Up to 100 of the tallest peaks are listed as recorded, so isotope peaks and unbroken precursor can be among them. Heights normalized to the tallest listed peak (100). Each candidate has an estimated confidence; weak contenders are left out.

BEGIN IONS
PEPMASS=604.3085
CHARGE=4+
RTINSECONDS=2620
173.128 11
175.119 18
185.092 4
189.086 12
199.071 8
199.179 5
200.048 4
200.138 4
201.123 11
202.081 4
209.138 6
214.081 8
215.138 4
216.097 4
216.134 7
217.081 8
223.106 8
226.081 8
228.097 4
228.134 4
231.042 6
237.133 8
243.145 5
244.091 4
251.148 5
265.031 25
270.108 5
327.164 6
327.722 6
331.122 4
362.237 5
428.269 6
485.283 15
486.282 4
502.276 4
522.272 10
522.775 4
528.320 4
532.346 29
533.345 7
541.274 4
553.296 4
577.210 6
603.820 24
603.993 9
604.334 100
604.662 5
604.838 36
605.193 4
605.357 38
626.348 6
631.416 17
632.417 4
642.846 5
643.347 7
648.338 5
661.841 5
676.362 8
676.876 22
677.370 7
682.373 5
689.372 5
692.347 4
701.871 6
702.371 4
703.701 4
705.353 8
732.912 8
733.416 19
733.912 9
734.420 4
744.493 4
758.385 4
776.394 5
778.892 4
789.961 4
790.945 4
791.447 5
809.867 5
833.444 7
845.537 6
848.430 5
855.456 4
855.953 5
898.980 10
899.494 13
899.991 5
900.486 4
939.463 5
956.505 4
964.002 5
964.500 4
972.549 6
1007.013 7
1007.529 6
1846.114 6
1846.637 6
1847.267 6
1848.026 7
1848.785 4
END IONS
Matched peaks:
| m/z | ion |
|---|---|
| 532.346 | y5 |
| 631.416 | y6 |
| 898.980 | y16^2+ |
| 533.345 | y5 isotope |
| 1007.013 | y18^2+ |
| 845.537 | y8 |
| 270.108 | b3-H2O |
| 362.237 | y3 |
| 855.953 | y15^2+ isotope |
| 791.447 | y14^2+ isotope |
| 790.945 | y14^2+ |
| 632.417 | y6 isotope |
| 855.456 | y15^2+ |
| 744.493 | y7 |
Best candidate: ASENSESEYSRSEITLVGISKK [0.90]
Molecular formula: C101H168N28O40 | Calculated monoisotopic mass: 2413.1973 Da | Intensity explained: 13% | Source protein: Putative RNA polymerase II subunit B1 CTD phosphatase RPAP2 (RPAP2, Q8IXW5) | Protein positions: 311-332 | Protein's organism: Homo sapiens | Neutral mass: 2413.205 Da

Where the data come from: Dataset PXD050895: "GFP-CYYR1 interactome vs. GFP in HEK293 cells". Organism(s): Homo sapiens. The sample: strain: HEK293; material: cell lysate; extract: GFP-Trap affinity pull-down. Proteins were cut into peptides with trypsin. Instrument = Q Exactive HF-X; fragmentation = HCD.